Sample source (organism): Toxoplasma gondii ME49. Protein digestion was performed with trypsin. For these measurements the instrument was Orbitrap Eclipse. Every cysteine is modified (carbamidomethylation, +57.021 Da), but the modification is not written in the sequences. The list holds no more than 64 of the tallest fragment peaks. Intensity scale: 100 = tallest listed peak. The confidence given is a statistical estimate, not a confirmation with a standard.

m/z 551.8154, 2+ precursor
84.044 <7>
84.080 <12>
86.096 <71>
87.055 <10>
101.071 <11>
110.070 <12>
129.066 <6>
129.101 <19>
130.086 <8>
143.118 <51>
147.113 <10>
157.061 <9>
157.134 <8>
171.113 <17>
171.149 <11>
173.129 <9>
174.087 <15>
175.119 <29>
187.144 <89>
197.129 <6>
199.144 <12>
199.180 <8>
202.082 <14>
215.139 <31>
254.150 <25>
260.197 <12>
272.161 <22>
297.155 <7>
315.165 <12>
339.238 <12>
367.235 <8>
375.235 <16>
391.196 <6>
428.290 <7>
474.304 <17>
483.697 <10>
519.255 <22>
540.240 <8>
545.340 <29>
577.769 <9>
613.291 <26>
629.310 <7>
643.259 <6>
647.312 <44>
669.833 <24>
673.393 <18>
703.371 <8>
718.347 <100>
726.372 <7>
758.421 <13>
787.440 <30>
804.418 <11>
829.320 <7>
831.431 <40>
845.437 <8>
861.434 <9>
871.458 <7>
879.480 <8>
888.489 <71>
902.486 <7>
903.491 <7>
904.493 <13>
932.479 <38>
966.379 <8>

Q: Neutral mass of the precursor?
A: 1101.616 Da, the result of (m/z minus 1.00728) times 2.

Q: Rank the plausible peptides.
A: TLTNQAVTVR (99%)

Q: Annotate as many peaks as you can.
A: [(175.119, "y1"), (375.235, "y3"), (474.304, "y4"), (545.340, "y5"), (673.393, "y6"), (787.440, "y7"), (888.489, "y8"), (215.139, "b2"), (871.458, "y8-NH3"), (197.129, "b2-H2O"), (187.144, "a2"), (84.044, "immonium Q-NH3"), (86.096, "immonium L/I"), (87.055, "immonium N"), (101.071, "immonium Q")]
Probably mixed in: GLTLAQQTDR, charge 2, m/z 551.80; its peaks: b2 171.113, b3 272.161, y3 391.196, y4 519.255, y5 647.312, y6 718.347, y7 831.431, y8 932.479